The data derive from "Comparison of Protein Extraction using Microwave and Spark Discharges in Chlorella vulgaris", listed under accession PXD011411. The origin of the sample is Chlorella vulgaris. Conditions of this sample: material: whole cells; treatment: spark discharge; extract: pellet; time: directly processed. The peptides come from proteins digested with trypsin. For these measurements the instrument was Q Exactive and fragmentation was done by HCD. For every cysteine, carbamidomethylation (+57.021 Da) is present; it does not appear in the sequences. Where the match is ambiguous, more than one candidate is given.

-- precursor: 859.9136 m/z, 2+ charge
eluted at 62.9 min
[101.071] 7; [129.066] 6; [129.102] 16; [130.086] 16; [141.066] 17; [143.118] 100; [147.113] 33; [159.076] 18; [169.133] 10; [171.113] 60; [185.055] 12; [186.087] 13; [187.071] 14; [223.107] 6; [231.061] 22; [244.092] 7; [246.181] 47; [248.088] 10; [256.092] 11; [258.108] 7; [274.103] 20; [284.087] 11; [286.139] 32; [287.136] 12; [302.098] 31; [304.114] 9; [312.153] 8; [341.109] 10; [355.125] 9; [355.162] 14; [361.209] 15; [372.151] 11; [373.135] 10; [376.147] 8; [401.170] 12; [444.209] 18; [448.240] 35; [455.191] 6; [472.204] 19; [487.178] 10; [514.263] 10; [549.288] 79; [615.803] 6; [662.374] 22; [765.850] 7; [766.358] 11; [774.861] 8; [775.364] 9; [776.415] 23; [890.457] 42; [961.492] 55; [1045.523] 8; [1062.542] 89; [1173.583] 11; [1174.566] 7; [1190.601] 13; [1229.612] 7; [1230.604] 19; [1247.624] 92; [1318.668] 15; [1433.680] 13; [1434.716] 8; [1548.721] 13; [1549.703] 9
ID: AVDN(+0.98)AGQTANNITSDVK
Est. probability: 0.99
Modified residues: deamidation on N4
Formula: C69H115N21O30
Monoisotopic mass: 1717.8119 Da
Intensity explained: 84%
Source protein: Antifreeze protein (D9Q98_007846, A0A9D4THN4)
Protein positions: 249-265
Organism: Chlorella vulgaris
Neutral mass: 1717.813 Da
Stretches of unproven order: A1-V2
Assigned peaks:
  101.07 Q immonium
  129.07 int. AG
  129.10 y_1-H2O
  130.09 y_1-NH3
  143.12 a_2
  147.11 y_1
  159.08 int. N(+0.98)A-CO
  171.11 b_2
  186.09 int. GQ
  187.07 int. N(+0.98)A
  231.06 int. DN(+0.98)
  244.09 int. N(+0.98)AG
  246.18 y_2
  286.14 b_3
  287.14 int. GQT
  302.10 int. DN(+0.98)A
  304.11 int. TSD
  361.21 y_3
  372.15 int. N(+0.98)AGQ
  401.17 b_4
  444.21 a_5
  448.24 y_4
  472.20 b_5
  549.29 y_5
  615.80 y_12-NH3^2+
  662.37 y_6
  765.85 y_15-H2O^2+
  766.36 y_15-H2O^2+ M+1
  774.86 y_15^2+
  775.36 y_15^2+ M+1
  776.42 y_7
  890.46 y_8
  961.49 y_9
  1045.52 y_10-NH3
  1062.54 y_10
  1173.58 y_11-NH3
  1190.60 y_11
  1229.61 y_12-H2O
  1230.60 y_12-NH3
  1247.62 y_12
  1318.67 y_13
  1433.68 y_14
  1548.72 y_15